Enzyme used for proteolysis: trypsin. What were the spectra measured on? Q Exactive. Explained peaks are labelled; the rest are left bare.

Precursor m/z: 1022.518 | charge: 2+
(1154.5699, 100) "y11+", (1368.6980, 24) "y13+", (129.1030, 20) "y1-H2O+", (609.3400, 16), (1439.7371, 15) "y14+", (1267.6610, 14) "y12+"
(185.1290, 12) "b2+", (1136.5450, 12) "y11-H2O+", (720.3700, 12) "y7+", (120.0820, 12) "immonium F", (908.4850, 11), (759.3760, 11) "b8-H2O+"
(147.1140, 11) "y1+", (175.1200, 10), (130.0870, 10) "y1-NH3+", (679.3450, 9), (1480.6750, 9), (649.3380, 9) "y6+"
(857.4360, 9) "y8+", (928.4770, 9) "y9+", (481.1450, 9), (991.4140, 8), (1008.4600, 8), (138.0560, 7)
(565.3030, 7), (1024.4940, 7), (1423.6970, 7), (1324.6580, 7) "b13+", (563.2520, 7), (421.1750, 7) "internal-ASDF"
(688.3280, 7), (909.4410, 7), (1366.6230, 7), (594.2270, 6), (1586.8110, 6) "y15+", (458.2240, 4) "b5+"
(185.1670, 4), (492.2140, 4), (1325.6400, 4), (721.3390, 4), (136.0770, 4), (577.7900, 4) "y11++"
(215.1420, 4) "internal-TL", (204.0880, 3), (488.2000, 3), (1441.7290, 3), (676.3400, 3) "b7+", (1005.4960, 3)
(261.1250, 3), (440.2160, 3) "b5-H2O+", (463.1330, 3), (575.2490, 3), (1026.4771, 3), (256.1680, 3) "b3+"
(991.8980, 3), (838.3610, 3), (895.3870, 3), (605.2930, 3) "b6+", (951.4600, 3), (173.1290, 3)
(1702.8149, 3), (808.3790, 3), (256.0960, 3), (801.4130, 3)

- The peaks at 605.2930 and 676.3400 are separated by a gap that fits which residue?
  The spacing comes out at 71.0470. That corresponds to alanine (A), residue mass 71.0371.

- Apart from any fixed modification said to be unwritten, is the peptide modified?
  Yes, it carries carbamidomethylation on C15.

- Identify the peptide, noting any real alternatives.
  #1 LAASDFATLPEAHAC(+57.02)TAGLK (0.99)

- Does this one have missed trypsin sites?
  No missed cleavages.

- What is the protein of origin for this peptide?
  Peroxisomal acyl-coenzyme A oxidase 1 (ACX1, O65202), residues 362 to 381; it is shared, with other genes numbering 4.